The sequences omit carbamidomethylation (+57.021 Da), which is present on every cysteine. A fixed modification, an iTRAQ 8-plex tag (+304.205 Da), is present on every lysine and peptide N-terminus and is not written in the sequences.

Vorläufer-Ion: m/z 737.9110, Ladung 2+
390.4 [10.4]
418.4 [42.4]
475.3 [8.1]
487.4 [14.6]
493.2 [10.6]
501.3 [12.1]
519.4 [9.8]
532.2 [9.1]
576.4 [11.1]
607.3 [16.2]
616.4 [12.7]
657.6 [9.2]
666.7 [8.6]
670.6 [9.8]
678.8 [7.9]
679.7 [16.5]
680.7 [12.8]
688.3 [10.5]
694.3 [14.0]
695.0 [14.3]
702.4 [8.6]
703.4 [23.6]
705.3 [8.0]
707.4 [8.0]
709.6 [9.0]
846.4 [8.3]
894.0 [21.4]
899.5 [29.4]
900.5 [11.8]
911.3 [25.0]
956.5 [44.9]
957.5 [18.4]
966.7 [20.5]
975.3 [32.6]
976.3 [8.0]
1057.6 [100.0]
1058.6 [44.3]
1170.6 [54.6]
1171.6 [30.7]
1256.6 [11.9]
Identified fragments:
  487.4 y5
  616.4 y6 +E
  899.5 y9 +PGE
  956.5 y10 +G
  1057.6 y11 +T
  418.4 b1 +I
  519.4 b2 +T
  576.4 b3 +G
  501.3 b2-H2O
  390.4 a1
  702.4 a5
  900.5 y9 M+1
  957.5 y10 M+1
  1058.6 y11 M+1
Possible sequences:
1. ITGPGEEAAAVR, probability 90%
Intensity explained: 48% | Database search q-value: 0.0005 | From protein: Leukocyte receptor cluster member 9 (Leng9, A0A8I5ZW03) | Neutral mass: 1473.807 Da

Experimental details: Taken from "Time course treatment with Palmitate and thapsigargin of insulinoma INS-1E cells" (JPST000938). The biological source of the sample is Rattus rattus. Experimental condition: material: INS-1E insulinoma cells; strain: INS-1E. The digesting enzyme was trypsin. Mass spectrometer LTQ Orbitrap Velos, fragmentation CID. Low-resolution MS/MS; allow 0.5 m/z on fragment masses.